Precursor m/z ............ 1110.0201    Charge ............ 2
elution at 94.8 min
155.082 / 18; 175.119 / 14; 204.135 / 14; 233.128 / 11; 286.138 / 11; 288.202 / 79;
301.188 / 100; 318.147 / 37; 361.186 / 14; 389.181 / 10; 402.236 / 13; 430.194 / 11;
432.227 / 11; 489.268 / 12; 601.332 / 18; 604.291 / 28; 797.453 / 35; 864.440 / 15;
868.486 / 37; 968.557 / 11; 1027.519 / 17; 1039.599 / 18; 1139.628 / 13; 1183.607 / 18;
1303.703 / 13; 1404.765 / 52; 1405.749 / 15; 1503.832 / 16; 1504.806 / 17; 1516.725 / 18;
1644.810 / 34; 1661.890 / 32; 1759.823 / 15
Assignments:
204.135  y2+ +GK
301.188  y3+ +P
402.236  y4+ +T
489.268  y5+ +S
604.291  y6+ +D
864.440  y8+ +FI
1027.519  y9+ +Y
1183.607  y11+ +GV
1516.725  y14+ +EGF
1644.810  y16+ +GA
1759.823  y17+ +D
155.082  b2+ +GP
318.147  b3+ +Y
389.181  b4+ +A
361.186  a4+
286.138  int STP
What it could be:
1) GPYAADGAEGFGVYFIDSTPGK 99%
Elemental formula: C102H143N23O33
Calculated mass: 2218.0219 Da
Mass error: +1.7 ppm
Cleavages seen: 14 of 21
Neutral mass: 2218.026 Da
Residues whose order the peaks leave open: G1-P2, G7-A8, E9-F11, G12-V13, F15-I16, G21-K22

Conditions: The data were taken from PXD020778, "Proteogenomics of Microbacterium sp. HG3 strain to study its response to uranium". The sample originates from Microbacterium sp. The sample: strain: HG3. The digest was prepared with trypsin. Data were collected on Q Exactive HF.